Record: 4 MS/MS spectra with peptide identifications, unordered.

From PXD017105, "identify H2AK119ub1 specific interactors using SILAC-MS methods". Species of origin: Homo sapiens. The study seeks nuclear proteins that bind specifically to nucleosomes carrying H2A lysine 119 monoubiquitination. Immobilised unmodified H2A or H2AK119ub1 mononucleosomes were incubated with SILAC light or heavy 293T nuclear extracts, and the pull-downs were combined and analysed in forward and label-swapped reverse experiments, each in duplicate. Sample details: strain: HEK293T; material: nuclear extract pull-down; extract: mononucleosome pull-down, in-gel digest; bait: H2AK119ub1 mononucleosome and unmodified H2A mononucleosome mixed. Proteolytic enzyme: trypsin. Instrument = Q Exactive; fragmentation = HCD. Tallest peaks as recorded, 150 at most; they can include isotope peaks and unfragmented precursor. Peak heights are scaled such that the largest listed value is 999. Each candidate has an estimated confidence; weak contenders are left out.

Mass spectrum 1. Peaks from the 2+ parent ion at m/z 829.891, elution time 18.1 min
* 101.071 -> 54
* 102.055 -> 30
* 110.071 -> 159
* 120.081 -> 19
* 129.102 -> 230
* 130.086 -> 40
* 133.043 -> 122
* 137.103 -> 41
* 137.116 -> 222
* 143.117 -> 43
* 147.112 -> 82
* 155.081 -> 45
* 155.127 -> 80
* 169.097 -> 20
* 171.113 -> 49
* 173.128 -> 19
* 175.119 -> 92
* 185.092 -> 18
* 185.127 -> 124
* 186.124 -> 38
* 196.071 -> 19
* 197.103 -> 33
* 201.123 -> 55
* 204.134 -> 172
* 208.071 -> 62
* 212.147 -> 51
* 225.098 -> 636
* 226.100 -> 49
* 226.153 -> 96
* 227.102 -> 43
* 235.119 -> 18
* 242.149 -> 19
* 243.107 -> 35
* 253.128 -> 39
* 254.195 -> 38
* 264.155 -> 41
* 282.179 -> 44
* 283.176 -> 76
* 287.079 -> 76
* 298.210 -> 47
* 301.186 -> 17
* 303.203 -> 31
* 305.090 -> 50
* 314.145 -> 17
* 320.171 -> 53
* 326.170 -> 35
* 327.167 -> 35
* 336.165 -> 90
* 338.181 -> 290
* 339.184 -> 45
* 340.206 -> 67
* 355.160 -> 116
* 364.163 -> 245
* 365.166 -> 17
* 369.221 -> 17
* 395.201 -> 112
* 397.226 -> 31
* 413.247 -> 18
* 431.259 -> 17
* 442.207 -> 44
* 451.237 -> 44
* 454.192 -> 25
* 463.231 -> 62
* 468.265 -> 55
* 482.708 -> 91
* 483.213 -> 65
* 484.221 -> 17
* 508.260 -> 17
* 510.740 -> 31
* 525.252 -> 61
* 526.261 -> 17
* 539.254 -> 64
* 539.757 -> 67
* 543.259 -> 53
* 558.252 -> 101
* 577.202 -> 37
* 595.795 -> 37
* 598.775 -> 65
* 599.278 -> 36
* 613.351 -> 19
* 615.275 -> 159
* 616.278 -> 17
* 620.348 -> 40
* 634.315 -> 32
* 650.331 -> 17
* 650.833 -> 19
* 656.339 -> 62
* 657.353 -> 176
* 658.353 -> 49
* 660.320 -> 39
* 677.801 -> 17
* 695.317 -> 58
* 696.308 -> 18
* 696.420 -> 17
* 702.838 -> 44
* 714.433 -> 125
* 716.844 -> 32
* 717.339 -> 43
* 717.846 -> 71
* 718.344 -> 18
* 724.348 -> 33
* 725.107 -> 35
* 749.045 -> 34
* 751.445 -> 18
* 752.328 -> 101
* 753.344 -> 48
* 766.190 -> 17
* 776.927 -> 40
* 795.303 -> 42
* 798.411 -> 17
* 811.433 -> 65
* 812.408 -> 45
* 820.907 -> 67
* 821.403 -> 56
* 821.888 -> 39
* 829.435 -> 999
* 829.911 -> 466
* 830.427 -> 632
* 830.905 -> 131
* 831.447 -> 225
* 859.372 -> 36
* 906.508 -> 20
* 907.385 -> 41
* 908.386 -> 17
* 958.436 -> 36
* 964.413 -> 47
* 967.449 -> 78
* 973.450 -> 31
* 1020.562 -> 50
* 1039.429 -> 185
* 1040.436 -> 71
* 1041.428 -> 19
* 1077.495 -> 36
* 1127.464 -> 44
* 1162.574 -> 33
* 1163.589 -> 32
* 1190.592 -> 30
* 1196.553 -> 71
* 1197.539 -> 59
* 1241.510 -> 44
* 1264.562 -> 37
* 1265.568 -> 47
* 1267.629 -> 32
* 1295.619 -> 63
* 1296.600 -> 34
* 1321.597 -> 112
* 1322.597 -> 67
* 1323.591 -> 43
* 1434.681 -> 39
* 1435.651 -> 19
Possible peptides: {"SHLGPKPFGC(+57.02)DVC(+57.02)GK": 0.99}
Modifications: carbamidomethylation on C10 and carbamidomethylation on C13 | Share of listed intensity explained: 32% | Species: Homo sapiens | Observed mass: 1657.767 Da
Fragment matches:
147.112  y1
204.134  y2
364.163  y3
463.231  y4
795.303  y7
1039.429  y9
1264.562  y11
1321.597  y12
1434.681  y13
717.846  y13(2+)
225.098  b2
338.181  b3
395.201  b4
620.348  b6
1196.553  b11
598.775  b11(2+)
1295.619  b12
129.102  y1-H2O
130.086  y1-NH3
186.124  y2-H2O
320.171  b3-H2O
197.103  a2
283.176  int GPK
577.202  int PFGC(+57.02)D
110.071  imm(H)
120.081  imm(F)
133.043  imm(C(cam))
226.100  b2 isotope
339.184  b3 isotope
365.166  y3 isotope
599.278  b11(2+) isotope
718.344  y13(2+) isotope
1040.436  y9 isotope
1265.568  y11 isotope
1322.597  y12 isotope
1323.591  y12 2nd isotope

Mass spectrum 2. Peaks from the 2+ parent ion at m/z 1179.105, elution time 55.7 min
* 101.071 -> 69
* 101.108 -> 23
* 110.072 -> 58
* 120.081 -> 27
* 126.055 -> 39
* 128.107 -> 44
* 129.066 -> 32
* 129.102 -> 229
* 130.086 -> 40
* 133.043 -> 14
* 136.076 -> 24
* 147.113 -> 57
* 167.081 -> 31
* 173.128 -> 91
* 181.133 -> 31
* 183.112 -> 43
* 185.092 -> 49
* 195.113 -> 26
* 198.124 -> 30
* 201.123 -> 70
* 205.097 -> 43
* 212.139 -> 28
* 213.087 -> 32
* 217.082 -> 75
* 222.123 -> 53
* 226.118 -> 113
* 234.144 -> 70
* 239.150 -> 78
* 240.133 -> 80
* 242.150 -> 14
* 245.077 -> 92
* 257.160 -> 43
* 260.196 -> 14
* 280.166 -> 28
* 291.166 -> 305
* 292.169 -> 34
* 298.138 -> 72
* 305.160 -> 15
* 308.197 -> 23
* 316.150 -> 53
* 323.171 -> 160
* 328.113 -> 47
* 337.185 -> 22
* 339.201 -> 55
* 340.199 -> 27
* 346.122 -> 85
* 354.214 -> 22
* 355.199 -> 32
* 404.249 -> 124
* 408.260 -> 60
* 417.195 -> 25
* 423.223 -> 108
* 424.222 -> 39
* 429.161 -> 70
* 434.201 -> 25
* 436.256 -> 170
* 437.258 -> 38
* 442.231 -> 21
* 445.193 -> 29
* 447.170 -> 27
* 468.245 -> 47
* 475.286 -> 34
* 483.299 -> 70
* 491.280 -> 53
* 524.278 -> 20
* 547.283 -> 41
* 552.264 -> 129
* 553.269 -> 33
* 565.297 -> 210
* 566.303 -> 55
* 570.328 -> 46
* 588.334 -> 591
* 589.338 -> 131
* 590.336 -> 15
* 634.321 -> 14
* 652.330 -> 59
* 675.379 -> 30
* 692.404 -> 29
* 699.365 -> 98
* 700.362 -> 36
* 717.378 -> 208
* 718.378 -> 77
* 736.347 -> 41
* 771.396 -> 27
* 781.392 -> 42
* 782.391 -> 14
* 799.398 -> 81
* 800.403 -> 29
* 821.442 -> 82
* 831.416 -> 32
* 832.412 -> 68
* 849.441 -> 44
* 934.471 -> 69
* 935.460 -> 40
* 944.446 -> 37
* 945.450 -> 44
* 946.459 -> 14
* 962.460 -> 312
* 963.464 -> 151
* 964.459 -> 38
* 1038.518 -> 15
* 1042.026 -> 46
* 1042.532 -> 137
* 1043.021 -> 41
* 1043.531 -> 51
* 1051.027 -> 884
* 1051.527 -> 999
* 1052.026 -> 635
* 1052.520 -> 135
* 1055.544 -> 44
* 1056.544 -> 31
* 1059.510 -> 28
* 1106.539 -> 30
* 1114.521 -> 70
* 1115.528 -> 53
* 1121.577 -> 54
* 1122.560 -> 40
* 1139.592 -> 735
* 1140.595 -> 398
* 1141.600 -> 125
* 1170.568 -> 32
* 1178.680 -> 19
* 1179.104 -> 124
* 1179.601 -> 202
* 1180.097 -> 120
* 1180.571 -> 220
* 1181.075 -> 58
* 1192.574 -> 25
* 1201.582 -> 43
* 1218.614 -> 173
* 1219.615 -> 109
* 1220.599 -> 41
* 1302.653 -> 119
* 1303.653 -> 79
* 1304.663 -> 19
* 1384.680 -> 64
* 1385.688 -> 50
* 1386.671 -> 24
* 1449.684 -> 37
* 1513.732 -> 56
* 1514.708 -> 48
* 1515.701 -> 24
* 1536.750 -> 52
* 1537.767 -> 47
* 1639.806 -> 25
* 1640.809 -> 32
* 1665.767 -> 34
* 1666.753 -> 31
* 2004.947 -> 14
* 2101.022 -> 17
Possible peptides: {"KQPPQIESFYPPLDEPSIGSK": 0.99}
Modifications: none | Share of listed intensity explained: 77% | Species: Homo sapiens | Observed mass: 2356.195 Da
Fragment matches:
147.113  y1
234.144  y2
291.166  y3
404.249  y4
491.280  y5
588.334  y6
717.378  y7
832.412  y8
1042.532  y10
1139.592  y11
1302.653  y12
1536.750  y14
2101.022  y19
1051.027  y19(2+)
257.160  b2
354.214  b3
692.404  b6
821.442  b7
1055.544  b9
1218.614  b10
1640.809  b14
129.102  y1-H2O
130.086  y1-NH3
570.328  y6-H2O
699.365  y7-H2O
1121.577  y11-H2O
1122.560  y11-NH3
945.450  y17-NH3(2+)
1042.026  y19-H2O(2+)
1106.539  y20-NH3(2+)
239.150  b2-H2O
240.133  b2-NH3
337.185  b3-NH3
675.379  b6-NH3
1038.518  b9-NH3
1201.582  b10-NH3
101.108  a1
1179.104  p(2+)
167.081  int PS-H2O
173.128  int SI-CO
183.112  int SI-H2O
185.092  int PS
195.113  int PP
198.124  int QP-CO
201.123  int SI
217.082  int ES
226.118  int QP
242.150  int QI
245.077  int DE
308.197  int PPL
323.171  int QPP
339.201  int PQI
355.199  int PSIG
423.223  int PPLD
429.161  int DEPS
436.256  int PPQI
442.231  int PSIGS
468.245  int PQIE
552.264  int PPLDE
565.297  int PPQIE
652.330  int PPQIES
101.071  imm(Q)
120.081  imm(F)
136.076  imm(Y)
292.169  y3 isotope
424.222  int PPLD isotope
437.258  int PPQI isotope
553.269  int PPLDE isotope
566.303  int PPQIE isotope
589.338  y6 isotope
590.336  y6 2nd isotope
700.362  y7-H2O isotope
718.378  y7 isotope
1043.531  y10 isotope
1051.527  y19(2+) isotope
1052.026  y19(2+) 2nd isotope
1052.520  y19(2+) 3rd isotope
1056.544  b9 isotope
1140.595  y11 isotope
1141.600  y11 2nd isotope
1179.601  p(2+) isotope
1180.097  p(2+) 2nd isotope
1219.615  b10 isotope
1303.653  y12 isotope
1304.663  y12 2nd isotope

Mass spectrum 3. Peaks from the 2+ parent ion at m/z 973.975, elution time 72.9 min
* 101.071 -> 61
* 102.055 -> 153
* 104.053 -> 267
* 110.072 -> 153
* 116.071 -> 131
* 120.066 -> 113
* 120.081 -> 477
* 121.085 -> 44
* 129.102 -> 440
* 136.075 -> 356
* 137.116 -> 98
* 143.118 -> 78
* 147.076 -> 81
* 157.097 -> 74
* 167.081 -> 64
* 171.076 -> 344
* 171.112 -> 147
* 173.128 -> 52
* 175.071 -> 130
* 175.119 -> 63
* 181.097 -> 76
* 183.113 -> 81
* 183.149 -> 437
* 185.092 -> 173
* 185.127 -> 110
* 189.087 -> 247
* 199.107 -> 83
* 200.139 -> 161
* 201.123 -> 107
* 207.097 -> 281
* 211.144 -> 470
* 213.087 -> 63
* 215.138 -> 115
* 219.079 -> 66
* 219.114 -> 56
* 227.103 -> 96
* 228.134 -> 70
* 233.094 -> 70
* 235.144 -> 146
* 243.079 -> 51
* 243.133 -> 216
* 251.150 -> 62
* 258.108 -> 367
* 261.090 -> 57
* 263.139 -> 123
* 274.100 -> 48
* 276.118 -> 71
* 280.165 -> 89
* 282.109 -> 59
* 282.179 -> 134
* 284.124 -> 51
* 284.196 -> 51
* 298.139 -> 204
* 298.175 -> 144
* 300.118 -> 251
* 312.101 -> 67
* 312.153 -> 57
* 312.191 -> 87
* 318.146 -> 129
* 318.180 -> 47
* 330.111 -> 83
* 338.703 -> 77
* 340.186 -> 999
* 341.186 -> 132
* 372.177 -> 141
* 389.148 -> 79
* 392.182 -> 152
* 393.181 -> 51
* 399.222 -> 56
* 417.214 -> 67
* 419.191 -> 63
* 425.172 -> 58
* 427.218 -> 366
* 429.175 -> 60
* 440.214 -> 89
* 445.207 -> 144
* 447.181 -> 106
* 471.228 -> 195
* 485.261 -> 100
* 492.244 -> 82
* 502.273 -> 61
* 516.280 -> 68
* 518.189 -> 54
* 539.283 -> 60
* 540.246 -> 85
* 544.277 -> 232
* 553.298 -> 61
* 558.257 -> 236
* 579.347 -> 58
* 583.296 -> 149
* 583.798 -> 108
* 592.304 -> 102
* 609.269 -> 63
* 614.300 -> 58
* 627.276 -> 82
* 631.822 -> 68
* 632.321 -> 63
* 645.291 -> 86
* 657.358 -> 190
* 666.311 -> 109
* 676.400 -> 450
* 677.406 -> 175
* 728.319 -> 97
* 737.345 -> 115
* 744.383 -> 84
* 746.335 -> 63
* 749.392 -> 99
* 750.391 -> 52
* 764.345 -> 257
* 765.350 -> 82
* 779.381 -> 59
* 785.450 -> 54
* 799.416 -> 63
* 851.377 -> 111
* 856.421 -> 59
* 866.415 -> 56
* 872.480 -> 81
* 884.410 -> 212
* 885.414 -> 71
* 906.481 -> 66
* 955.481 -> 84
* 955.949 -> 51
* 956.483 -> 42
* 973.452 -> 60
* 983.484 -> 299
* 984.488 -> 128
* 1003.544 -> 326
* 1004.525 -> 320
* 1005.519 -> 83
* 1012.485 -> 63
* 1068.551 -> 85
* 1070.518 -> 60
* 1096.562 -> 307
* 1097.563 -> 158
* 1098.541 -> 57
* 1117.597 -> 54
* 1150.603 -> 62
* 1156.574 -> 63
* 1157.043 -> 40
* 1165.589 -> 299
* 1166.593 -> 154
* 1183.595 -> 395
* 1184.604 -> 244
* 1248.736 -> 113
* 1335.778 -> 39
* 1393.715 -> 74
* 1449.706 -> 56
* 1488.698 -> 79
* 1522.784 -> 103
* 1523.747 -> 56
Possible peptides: {"(-17.03)-QEAKPEAFVLSPLEMSST": 0.99}
Modifications: cyclisation to pyroglutamate on the N-terminus | Share of listed intensity explained: 45% | Species: Homo sapiens | Observed mass: 1945.935 Da
Fragment matches:
120.066  y1
207.097  y2
425.172  y4
764.345  y7
851.377  y8
440.214  b4
666.311  b6
737.345  b7
884.410  b8
983.484  b9
492.244  b9(2+)
1096.562  b10
1183.595  b11
592.304  b11(2+)
1393.715  b13
1522.784  b14
102.055  y1-H2O
189.087  y2-H2O
276.118  y3-H2O
746.335  y7-H2O
866.415  b8-H2O
1165.589  b11-H2O
583.296  b11-H2O(2+)
631.822  b12-H2O(2+)
213.087  a2
284.124  a3
856.421  a8
955.481  a9
280.165  int LSP-H2O
298.139  int PEA
298.175  int LSP
318.180  int AFV
340.186  int PLE
427.218  int SPLE
445.207  int PEAF
471.228  int PLEM
544.277  int PEAFV
558.257  int PLEMS
645.291  int PLEMSS
657.358  int PEAFVL
101.071  imm(Q)
104.053  imm(M)
120.081  imm(F)
121.085  imm(F) isotope
341.186  int PLE isotope
583.798  b11-H2O(2+) isotope
632.321  b12-H2O(2+) isotope
765.350  y7 isotope
885.414  b8 isotope
956.483  a9 isotope
984.488  b9 isotope
1097.563  b10 isotope
1166.593  b11-H2O isotope
1184.604  b11 isotope

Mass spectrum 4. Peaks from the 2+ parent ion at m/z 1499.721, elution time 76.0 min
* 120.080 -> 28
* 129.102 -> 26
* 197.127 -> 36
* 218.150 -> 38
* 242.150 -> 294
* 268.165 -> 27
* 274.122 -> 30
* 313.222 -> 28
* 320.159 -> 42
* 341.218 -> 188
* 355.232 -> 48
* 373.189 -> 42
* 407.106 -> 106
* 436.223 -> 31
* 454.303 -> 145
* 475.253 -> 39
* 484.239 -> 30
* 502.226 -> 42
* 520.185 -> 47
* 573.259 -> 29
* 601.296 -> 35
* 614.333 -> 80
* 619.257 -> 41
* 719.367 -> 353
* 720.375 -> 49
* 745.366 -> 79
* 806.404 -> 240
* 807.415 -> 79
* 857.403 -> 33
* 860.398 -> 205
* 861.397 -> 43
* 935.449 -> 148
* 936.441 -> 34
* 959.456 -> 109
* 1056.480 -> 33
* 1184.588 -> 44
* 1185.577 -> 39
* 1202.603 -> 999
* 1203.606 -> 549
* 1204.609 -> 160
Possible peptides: {"AAVVLC(+57.02)MDVGFTMSNSIPGIESPFEQAK": 0.90}
Modifications: carbamidomethylation on C6 | Share of listed intensity explained: 91% | Species: Homo sapiens | Observed mass: 2997.427 Da
Fragment matches:
218.150  y2
475.253  y4
719.367  y6
806.404  y7
935.449  y8
1202.603  y11
242.150  b3
341.218  b4
454.303  b5
614.333  b6
745.366  b7
860.398  b8
959.456  b9
129.102  y1-H2O
1184.588  y11-H2O
1185.577  y11-NH3
313.222  a4
268.165  int IPG
274.122  int LC(+57.02)
373.189  int VLC(+57.02)
407.106  int C(+57.02)MD
484.239  int PGIES
502.226  int PFEQ
520.185  int LC(+57.02)MD
120.080  imm(F)
720.375  y6 isotope
861.397  b8 isotope
1203.606  y11 isotope
1204.609  y11 2nd isotope